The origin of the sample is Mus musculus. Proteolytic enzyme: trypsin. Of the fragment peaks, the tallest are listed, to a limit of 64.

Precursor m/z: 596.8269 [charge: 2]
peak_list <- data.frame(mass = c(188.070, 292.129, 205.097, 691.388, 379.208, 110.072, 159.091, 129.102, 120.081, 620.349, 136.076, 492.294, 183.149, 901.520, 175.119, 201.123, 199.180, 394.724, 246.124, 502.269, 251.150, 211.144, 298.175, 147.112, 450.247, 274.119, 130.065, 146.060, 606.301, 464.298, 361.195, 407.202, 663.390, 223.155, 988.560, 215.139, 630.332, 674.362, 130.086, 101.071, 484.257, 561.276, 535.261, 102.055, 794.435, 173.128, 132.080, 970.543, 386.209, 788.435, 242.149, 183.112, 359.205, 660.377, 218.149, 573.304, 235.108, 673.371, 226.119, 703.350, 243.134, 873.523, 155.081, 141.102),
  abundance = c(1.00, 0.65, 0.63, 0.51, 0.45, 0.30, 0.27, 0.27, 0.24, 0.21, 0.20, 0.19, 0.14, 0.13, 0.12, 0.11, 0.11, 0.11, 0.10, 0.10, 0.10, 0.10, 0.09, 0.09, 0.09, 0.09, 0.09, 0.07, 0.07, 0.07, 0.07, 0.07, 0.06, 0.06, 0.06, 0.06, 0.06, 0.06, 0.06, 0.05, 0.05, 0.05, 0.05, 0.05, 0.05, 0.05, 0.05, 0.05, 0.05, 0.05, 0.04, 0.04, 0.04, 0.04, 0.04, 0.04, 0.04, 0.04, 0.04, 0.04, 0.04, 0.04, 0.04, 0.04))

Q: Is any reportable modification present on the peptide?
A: None.

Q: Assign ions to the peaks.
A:
y1+: 205.097
y2+: 292.129
y4+: 502.269
y5+: 573.304
b2+: 242.149
b3+: 379.208
b4+: 492.294
b5+: 620.349
b6+: 691.388
b7+: 788.435
b7++: 394.724
b8+: 901.520
b9+: 988.560
y2-H2O+: 274.119
y4-H2O+: 484.257
b3-H2O+: 361.195
b6-H2O+: 673.371
b6-NH3+: 674.362
b7-NH3++: 386.209
b9-H2O+: 970.543
a4+: 464.298
a6+: 663.390
LS-CO internal: 173.128
LS-H2O internal: 183.112
PL-CO internal: 183.149
LS internal: 201.123
PL internal: 211.144
HI-CO internal: 223.155
HI internal: 251.150
PLS internal: 298.175
HIQA internal: 450.247
immonium Q: 101.071
immonium H: 110.072
immonium W: 159.091

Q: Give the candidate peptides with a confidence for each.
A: LQHIQAPLSW
Chance of being right: 99%